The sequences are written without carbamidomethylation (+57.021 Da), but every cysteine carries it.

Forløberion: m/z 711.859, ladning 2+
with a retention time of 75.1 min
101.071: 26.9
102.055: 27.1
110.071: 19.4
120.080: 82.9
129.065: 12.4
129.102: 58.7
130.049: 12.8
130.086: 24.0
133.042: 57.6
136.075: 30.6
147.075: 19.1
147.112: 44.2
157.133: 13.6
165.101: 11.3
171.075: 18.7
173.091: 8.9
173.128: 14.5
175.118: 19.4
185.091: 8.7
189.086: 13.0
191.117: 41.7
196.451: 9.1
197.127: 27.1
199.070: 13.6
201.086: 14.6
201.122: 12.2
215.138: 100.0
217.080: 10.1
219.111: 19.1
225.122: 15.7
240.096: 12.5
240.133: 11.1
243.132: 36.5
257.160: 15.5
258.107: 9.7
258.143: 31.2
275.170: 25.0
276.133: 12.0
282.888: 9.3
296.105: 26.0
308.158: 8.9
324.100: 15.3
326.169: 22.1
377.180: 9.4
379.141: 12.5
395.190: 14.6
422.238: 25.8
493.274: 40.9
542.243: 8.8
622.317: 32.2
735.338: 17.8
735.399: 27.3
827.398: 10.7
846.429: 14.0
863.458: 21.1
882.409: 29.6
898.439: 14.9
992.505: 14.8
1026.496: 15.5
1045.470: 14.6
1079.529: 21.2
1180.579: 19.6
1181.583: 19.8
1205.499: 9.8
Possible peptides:
#1 ELTSEQLEAFQK (confidence 99%)
Molecular formula: C62H99N15O23
Theoretical neutral mass: 1421.7038 Da
Intensity explained: 66%
Backbone bonds with an ion: 10 of 11
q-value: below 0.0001
Observed mass: 1421.703 Da
Identified fragments: {"215.14": "a_2", "120.08": "F immonium", "129.10": "y_1-H2O", "147.11": "y_1", "191.12": "internal AF-CO", "493.27": "y_4", "243.13": "b_2", "622.32": "y_5", "258.14": "y_2-NH3", "735.40": "y_6", "102.06": "a_1", "101.07": "Q immonium", "422.24": "y_3", "275.17": "y_2", "130.09": "y_1-NH3", "326.17": "b_3-H2O", "1079.53": "y_9", "863.46": "y_7", "1181.58": "y_10 iso1", "1180.58": "y_10", "219.11": "internal AF", "171.08": "internal TS-H2O", "225.12": "b_2-H2O", "257.16": "y_2-H2O", "992.51": "y_8", "201.09": "internal EA", "846.43": "y_7-NH3", "199.07": "internal SE-H2O", "189.09": "internal TS", "240.10": "internal EQ-H2O", "276.13": "internal FQ", "217.08": "internal SE", "258.11": "internal EQ", "173.09": "internal EA-CO", "542.24": "b_5-H2O"}

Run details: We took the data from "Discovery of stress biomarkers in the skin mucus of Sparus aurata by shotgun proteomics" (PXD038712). This one is from Sparus aurata. Recorded for this sample: material: skin mucus; treatment: hypoxia. Digestion of the proteins employed trypsin. For these measurements the instrument was Q Exactive.